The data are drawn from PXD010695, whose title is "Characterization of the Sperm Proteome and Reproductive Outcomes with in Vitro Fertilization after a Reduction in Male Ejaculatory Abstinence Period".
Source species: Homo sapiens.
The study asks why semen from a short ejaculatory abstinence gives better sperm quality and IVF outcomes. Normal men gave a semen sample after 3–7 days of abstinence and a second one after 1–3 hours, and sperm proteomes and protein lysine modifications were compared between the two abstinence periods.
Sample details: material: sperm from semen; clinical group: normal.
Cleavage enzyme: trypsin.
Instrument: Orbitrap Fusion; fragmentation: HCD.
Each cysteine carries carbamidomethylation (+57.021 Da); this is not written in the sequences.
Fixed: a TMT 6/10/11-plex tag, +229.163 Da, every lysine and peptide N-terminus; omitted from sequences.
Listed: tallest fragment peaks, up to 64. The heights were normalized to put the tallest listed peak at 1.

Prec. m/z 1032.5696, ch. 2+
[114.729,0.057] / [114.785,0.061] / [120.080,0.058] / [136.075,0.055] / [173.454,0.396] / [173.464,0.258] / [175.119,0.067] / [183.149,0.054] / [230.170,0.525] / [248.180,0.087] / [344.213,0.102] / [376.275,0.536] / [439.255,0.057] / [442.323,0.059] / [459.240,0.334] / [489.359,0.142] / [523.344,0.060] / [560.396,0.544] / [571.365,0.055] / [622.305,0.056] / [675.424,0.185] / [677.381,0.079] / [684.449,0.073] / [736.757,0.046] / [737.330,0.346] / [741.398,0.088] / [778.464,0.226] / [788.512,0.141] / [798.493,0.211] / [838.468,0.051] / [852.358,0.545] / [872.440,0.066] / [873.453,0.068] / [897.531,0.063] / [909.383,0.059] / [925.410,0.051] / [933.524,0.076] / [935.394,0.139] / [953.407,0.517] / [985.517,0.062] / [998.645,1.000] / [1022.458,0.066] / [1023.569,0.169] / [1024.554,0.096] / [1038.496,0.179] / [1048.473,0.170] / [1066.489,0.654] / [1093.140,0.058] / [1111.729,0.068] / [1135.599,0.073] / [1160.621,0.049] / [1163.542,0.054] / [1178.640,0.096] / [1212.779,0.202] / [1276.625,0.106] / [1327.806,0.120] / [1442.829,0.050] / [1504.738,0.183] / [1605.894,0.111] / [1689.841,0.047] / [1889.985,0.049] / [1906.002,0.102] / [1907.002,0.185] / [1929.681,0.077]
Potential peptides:
- NDYDDTIPILDALK (99%)
Mods: only the fixed ones; Share of listed intensity explained: 69%; Neutral mass: 2063.125 Da; Residues whose order the peaks leave open: none
What each peak is: [(376.275, "y1+"), (489.359, "y2+"), (560.396, "y3+"), (675.424, "y4+"), (788.512, "y5+"), (998.645, "y7+"), (1111.729, "y8+"), (1212.779, "y9+"), (1327.806, "y10+"), (1442.829, "y11+"), (1605.894, "y12+"), (344.213, "b1+"), (459.240, "b2+"), (622.305, "b3+"), (737.330, "b4+"), (852.358, "b5+"), (953.407, "b6+"), (1066.489, "b7+"), (1163.542, "b8+"), (1276.625, "b9+"), (1504.738, "b11+"), (935.394, "b6-H2O+"), (1048.473, "b7-H2O+"), (925.410, "a6+"), (1038.496, "a7+"), (1023.569, "precursor-H2O++"), (439.255, "PILD internal"), (136.075, "imm Y"), (230.170, "whole tag")]